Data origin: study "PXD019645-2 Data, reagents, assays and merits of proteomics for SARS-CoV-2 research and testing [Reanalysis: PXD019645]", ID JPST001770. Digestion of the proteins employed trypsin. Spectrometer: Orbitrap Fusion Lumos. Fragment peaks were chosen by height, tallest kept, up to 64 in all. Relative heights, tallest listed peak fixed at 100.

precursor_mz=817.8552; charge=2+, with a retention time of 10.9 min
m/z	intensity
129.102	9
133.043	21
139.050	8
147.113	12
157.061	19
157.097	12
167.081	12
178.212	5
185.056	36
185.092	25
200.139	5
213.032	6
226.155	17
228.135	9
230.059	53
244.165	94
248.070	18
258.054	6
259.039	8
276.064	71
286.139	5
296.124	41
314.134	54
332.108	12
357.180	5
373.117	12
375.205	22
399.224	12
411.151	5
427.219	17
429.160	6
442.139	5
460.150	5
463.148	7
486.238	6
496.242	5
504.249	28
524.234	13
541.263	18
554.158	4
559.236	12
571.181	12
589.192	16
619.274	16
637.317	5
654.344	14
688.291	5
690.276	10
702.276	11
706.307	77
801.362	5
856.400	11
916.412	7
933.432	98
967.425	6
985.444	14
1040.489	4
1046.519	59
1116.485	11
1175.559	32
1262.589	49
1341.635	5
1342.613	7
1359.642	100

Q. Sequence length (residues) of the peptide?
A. The peptide has 14 residues.

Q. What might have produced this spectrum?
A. C(cam)DPSEINISDEMPK [99%]

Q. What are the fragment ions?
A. y1-H2O at 129.102, a1 at 133.043, y1 at 147.113, int. PS-CO at 157.097, int. PS-H2O at 167.081, int. PS at 185.092, int. IN-CO at 200.139, y2-H2O at 226.155, int. IN at 228.135, y2 at 244.165, a2 at 248.070, b2-H2O at 258.054, b2 at 276.064, int. PSE-H2O at 296.124, int. PSE at 314.134, int. SDE at 332.108, b3 at 373.117, y3 at 375.205, int. PSEI at 427.219, int. DPSE at 429.160, b4-H2O at 442.139, b4 at 460.150, int. SDEM at 463.148, y4-H2O at 486.238, y4 at 504.249, int. PSEIN at 541.263, b5-H2O at 571.181, b5 at 589.192, y5 at 619.274, int. PSEINI at 654.344, y6-H2O at 688.291, b6 at 702.276, y6 at 706.307, y8-NH3 at 916.412, y8 at 933.432, y9 at 1046.519, y10 at 1175.559, y11 at 1262.589, y12-H2O at 1341.635, y12-NH3 at 1342.613, y12 at 1359.642